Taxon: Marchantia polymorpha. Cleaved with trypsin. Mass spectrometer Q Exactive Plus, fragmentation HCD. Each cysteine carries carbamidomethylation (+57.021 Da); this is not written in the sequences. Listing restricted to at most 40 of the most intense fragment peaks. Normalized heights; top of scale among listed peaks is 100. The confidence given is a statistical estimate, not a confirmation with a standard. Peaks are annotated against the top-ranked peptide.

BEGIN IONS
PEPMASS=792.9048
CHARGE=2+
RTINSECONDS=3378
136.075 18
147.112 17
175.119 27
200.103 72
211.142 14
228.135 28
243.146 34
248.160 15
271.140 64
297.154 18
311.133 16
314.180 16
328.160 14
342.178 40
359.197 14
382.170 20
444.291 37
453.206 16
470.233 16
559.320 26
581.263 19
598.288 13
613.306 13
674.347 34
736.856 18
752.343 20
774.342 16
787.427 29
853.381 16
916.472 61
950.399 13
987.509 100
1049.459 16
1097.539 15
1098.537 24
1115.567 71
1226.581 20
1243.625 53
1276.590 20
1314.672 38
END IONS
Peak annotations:
175.119 → y1
444.291 → y4
559.320 → y5
674.347 → y6
787.427 → y7
916.472 → y8
987.509 → y9
1115.567 → y10
1243.625 → y11
1314.672 → y12
200.103 → b3
271.140 → b4
342.178 → b5
470.233 → b6
598.288 → b7
1098.537 → y10-NH3
613.306 → y11-H2O^2+
453.206 → b6-NH3
581.263 → b7-NH3
243.146 → a4
314.180 → a5
328.160 → internal AQQ
Match: AAGAAQQAELDDGLVR, 99%
PTMs: none; Precursor mass error: +3.0 ppm; Bond coverage: 11 of 15; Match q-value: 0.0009; Measured neutral mass: 1583.795 Da; Order taken from the database: A1-G3, G13-V15